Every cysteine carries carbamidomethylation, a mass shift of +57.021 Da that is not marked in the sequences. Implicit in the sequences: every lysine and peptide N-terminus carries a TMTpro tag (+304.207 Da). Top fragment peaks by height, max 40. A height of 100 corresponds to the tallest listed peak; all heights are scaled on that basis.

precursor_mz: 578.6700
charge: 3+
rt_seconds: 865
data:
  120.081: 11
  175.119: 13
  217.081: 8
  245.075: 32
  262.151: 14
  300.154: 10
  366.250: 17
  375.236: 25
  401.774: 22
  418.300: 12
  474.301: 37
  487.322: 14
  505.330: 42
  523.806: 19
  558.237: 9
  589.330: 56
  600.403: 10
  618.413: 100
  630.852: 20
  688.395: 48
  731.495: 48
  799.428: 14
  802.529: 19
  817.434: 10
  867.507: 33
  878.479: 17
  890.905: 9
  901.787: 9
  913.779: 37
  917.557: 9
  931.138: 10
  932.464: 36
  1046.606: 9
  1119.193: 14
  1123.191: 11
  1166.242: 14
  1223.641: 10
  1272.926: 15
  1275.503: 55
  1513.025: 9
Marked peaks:
  175.119 y1
  217.081 DE-CO internal
  245.075 DE internal
  262.151 y2
  300.154 LAD internal
  375.236 y3
  418.300 b1
  474.301 y4
  487.322 b2-H2O
  505.330 b2
  589.330 y5
  600.403 b3-H2O
  618.413 b3
  688.395 y6
  731.495 b4
  799.428 y7-H2O
  802.529 b5
  817.434 y7
  917.557 b6
  932.464 y8
  1046.606 b7
Proposed sequence: LSLLADEVDVLSR
Confidence in the match: 99%
Mods: only the fixed ones; Calculated mass: 1732.9896 Da; Error: -0.8 ppm; Backbone bonds with an ion: 12 of 12; From protein: Myotubularin-related protein 10 (MTMR10, Q9NXD2); Species: Homo sapiens; Order taken from the database: none

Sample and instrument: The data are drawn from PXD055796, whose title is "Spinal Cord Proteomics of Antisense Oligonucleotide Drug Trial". Sample source (organism): Homo sapiens. The proteins underwent trypsin digestion. The mass spectrometer used was Orbitrap Astral, with HCD as the fragmentation method.